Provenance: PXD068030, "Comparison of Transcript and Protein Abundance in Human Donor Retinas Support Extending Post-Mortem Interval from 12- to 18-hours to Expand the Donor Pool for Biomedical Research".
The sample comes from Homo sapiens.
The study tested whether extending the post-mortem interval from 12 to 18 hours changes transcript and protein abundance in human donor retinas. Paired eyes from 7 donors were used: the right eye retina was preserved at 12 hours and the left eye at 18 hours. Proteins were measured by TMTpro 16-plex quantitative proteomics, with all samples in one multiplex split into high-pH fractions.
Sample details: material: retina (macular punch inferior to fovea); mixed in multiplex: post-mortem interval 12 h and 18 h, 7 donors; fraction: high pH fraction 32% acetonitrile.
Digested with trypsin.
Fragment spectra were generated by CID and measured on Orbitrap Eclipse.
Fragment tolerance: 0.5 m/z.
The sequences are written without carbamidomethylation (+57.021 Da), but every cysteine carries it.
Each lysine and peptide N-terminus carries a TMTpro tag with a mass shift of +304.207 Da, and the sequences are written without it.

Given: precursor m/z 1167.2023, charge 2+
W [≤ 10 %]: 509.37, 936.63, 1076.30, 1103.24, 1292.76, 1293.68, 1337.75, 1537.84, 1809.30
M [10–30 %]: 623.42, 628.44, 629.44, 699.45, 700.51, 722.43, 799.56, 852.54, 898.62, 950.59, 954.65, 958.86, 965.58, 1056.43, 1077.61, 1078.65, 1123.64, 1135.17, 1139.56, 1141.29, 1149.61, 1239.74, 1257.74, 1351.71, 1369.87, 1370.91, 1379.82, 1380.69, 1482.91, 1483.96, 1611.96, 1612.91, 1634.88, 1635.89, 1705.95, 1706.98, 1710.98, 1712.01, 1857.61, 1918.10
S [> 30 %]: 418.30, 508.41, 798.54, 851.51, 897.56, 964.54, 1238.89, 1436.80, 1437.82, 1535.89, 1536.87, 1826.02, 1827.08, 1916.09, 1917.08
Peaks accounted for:
508.41	y2 +GK
623.42	y3 +N[+0.9840]
722.43	y4 +V
851.51	y5 +E
964.54	y6 +I
1077.61	y7 +I
1292.76	y9 +NT
1379.82	y10 +S
1436.80	y11 +G
1535.89	y12 +V
1634.88	y13 +V
1705.95	y14 +A
1916.09	y16 +PL
418.30	b1 +L
628.44	b3 +PL
699.45	b4 +A
798.54	b5 +V
897.56	b6 +V
954.65	b7 +G
1369.87	b11
1482.91	b12 +I
1611.96	b13 +E
1710.98	b14 +V
1826.02	b15 +N[+0.9840]
936.63	b7-18
509.37	y2 iso1
629.44	b3 iso1
700.51	b4 iso1
799.56	b5 iso1
852.54	y5 iso1
898.62	b6 iso1
965.58	y6 iso1
1370.91	b11 iso1
1437.82	y11 iso1
1536.87	y12 iso1
1612.91	b13 iso1
Top hit: LPLAVVGSNTIIEVN[+0.9840]GK - 99%
Modified residues: deamidation on N15; Calculated mass: 2332.3863 Da; Mass error: +1.6 ppm; Matched intensity: 62%; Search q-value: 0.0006; Source protein: Septin-7 (SEPTIN7, Q16181); Protein's organism: Homo sapiens; Neutral mass: 2332.390 Da; Residues whose order the peaks leave open: P2-L3, N9-T10, G16-K17